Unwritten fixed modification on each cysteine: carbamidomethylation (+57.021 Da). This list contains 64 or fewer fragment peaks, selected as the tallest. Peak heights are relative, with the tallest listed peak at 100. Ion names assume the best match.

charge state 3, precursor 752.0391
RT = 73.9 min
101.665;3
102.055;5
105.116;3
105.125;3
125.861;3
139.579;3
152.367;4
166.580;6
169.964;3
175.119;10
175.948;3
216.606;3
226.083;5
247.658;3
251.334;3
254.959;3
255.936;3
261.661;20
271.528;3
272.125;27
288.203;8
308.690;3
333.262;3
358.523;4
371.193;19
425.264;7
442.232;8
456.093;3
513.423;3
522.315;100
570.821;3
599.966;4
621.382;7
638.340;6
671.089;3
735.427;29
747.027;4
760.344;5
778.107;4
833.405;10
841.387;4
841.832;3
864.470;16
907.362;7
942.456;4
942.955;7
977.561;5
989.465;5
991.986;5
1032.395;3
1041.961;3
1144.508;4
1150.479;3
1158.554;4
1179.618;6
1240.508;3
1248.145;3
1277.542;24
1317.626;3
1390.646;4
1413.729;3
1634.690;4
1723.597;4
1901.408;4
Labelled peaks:
175.119,y1 +R
288.203,y2 +L
425.264,y3 +H
522.315,y4 +P
261.661,y4^2+
621.382,y5 +V
735.427,y6 +N
864.470,y7 +E
977.561,y8 +L
1179.618,y10 +SD
1413.729,y12 +FS
833.405,y14^2+ +HD
942.456,y16^2+ +AF
991.986,y17^2+ +V
272.125,b2 +[Carbamyl]-DL
371.193,b3 +V
442.232,b4 +A
841.387,b7 +FHD
1277.542,b11
1390.646,b12 +L
760.344,b13^2+ +E
1144.508,b10-H2O
102.055,immonium E
942.955,y16^2+ M+1
Best match: [Carbamyl]-DLVAFHDFSSDLENVPHLR
Estimated confidence: 99%
Other contenders: none
Theoretical neutral mass: 2253.0814 Da
Cleavages seen: 14 of 18
Source protein: Prolargin (PRELP, P51888)
Taxon: Homo sapiens
Observed mass: 2253.095 Da

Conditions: Organism: Homo sapiens. Sample conditions: clinical group: histologically normal; time: adult; material: esophagus; extract: basic reversed-phase peptide fractionation; method: basic reversed-phase fractionation, LTQ Orbitrap Velos; fraction: 20. Fragmentation used: HCD.